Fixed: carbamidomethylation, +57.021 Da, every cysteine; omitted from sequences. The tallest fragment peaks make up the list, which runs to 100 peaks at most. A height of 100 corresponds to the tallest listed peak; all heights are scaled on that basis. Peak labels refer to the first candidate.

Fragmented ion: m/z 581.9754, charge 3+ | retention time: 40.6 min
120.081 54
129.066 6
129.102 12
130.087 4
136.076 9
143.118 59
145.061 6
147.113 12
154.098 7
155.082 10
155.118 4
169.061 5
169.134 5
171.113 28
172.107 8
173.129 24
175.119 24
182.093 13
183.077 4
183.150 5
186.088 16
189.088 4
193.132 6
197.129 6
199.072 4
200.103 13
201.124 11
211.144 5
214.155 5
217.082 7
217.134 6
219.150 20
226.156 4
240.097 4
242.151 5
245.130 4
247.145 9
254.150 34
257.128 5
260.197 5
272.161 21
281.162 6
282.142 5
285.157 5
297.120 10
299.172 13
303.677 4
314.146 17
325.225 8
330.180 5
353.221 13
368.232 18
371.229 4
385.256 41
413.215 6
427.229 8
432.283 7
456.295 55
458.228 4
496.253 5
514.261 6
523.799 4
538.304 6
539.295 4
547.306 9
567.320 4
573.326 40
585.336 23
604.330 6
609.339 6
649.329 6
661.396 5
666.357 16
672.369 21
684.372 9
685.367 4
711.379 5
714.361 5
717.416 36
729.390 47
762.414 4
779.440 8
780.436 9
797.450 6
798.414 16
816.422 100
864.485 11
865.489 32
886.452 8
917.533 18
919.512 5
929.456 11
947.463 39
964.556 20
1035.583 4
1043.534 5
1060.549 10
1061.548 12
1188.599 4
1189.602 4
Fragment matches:
y(1)+ +R 175.119
y(3)+ +PI 385.256
y(3)++ 193.132
y(4)+ +A 456.295
y(5)+ +E 585.336
y(6)+ +S 672.369
y(7)+ +G 729.390
y(8)+ +S 816.422
y(9)+ +M 947.463
y(10)+ +L 1060.549
y(11)+ +Q 1188.599
b(2)+ +GL 171.113
b(3)+ +T 272.161
b(4)+ +V 371.229
b(7)+ +GQQ 684.372
b(8)+ +L 797.450
y(3)-NH3+ 368.232
y(5)-H2O+ 567.320
y(7)-H2O+ 711.379
y(8)-H2O+ 798.414
y(9)-H2O+ 929.456
b(3)-H2O+ 254.150
b(4)-H2O+ 353.221
b(6)-H2O+ 538.304
b(7)-H2O+ 666.357
b(8)-H2O+ 779.440
a(2)+ 143.118
int SG 145.061
int TV-CO 173.129
int PI-CO 183.150
int GQ 186.088
int SE-CO 189.088
int SE-H2O 199.072
int TV 201.124
int PI 211.144
int QL-CO 214.155
int SE 217.082
int QL 242.151
int LM 245.130
int VGQ 285.157
int GQQ 314.146
int VGQQ 413.215
int GQQL 427.229
y(10)+ 13C 1061.548
y(11)+ 13C 1189.602
Best match: GLTVGQQLMSGSEAPIR
Estimated confidence: secure, 99%
Mods: none
Calculated monoisotopic mass: 1742.8985 Da
Precursor mass error: +3.4 ppm
Explained intensity: 59%
Cleavages seen: 13 of 16
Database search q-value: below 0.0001
Stretches of unproven order: G1-L2, G5-Q6, P15-I16
Apparently also in the isolation window: QAVFGIDTALK (2+, m/z 581.83): y(1)+ 147.113, b(2)+ 200.103, y(2)+ 260.197, b(3)+ 299.172, y(4)+ 432.283, y(5)+ 547.306, y(7)+ 717.416, y(8)+ 864.485

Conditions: The sample under study is from Burkholderia sp. H5.7(2011). Sample conditions: strain: SRS-46; genome: SAMN08567954; material: cells; treatment: untreated (no uranium); dose: 0 µM uranium; time: 1 day; medium: 4 M medium with 0.04% yeast extract. Proteolysis: trypsin. Which instrument? Q Exactive.